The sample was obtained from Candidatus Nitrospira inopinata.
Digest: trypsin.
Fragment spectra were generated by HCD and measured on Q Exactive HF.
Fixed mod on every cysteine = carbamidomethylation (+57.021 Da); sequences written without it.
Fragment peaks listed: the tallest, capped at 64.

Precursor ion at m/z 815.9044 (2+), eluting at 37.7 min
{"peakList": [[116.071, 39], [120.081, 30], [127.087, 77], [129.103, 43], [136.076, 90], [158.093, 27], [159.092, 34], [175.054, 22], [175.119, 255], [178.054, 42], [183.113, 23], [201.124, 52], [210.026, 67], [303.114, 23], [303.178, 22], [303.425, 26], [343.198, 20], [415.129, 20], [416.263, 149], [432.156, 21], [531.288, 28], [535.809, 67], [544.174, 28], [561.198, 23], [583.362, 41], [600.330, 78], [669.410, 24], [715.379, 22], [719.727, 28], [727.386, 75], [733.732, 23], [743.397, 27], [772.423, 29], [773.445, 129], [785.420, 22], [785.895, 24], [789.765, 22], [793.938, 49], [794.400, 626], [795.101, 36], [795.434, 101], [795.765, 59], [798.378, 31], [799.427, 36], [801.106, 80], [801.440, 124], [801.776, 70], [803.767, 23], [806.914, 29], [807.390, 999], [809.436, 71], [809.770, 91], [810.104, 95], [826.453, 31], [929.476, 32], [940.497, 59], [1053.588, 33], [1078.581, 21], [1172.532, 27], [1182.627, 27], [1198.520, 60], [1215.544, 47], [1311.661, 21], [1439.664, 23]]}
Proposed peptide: [+43.0058]-MQEELNVGRDIQR
How sure: 0.90
PTMs: carbamylation on the N-terminus
Formula: C65H111N23O24S
Calculated monoisotopic mass: 1629.7893 Da
Cleavages seen: 8 of 12
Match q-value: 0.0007
Neutral mass: 1629.794 Da
Residues whose order the peaks leave open: L5-R9
What each peak is: y1 (175.119) | y2 (303.178) | y3 (416.263) | y4 (531.288) | y9²⁺ (535.809) | y10²⁺ (600.330) | b1 (175.054) | b2 (303.114) | b3 (432.156) | b4 (561.198) | b10 (1215.544) | y1-NH3 (158.093) | y6-NH3 (727.386) | y7-NH3 (826.453) | y8-NH3 (940.497) | y9-NH3 (1053.588) | y10-NH3 (1182.627) | y11-NH3 (1311.661) | b3-NH3 (415.129) | b4-NH3 (544.174) | b10-NH3 (1198.520) | b12-NH3 (1439.664) | prec-NH3²⁺ (807.390)